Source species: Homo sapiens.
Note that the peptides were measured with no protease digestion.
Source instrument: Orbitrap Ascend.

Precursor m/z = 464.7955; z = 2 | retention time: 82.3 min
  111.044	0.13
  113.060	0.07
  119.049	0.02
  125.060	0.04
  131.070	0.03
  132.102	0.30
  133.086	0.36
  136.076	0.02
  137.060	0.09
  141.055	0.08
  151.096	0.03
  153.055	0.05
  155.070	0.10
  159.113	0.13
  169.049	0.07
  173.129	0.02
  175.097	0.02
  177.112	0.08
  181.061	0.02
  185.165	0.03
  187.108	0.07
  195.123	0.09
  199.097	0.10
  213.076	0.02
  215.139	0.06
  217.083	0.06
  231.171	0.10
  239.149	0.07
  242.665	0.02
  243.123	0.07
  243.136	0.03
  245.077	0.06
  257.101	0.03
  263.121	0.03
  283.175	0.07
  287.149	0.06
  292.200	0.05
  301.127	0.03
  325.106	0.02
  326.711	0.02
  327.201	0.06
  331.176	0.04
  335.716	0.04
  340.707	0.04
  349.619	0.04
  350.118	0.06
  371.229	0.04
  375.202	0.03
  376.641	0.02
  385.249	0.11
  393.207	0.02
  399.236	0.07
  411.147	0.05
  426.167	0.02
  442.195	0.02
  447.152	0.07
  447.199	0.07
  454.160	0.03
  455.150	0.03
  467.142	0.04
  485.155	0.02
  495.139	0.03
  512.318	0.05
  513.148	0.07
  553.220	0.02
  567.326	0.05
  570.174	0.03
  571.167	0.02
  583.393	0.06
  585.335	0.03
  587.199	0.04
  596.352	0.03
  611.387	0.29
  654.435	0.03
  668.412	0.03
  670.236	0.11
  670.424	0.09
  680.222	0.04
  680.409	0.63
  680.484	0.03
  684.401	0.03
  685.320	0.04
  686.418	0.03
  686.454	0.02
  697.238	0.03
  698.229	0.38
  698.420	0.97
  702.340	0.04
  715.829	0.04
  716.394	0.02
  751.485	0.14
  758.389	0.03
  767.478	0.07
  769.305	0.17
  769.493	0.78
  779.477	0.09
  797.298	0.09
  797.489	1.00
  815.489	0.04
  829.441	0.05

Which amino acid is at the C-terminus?
Leucine or isoleucine [L/I].

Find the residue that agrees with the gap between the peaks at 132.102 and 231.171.
The observed gap, 99.069, agrees with the residue mass of valine (V), 99.068.

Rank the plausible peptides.
* LERLVSVL	99%

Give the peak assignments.
132.102 y1
231.171 y2
686.454 y6
243.136 b2
399.236 b3
512.318 b4
611.387 b5
698.420 b6
797.489 b7
680.409 b6-H2O
340.707 b6-H2O^2
779.477 b7-H2O
215.139 a2
583.393 a5
670.424 a6
769.493 a7

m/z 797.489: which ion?
m/z 797.489, ion b7, the first 7 residues (LERLVSV), charge 1+.

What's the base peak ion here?
m/z 797.489: b7, the first 7 residues (LERLVSV), charge 1+.

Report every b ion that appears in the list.
b2, b3, b4, b5, b6 and b7.

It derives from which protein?
Alanine--tRNA ligase, cytoplasmic (AARS1, P49588), residues 244 to 251.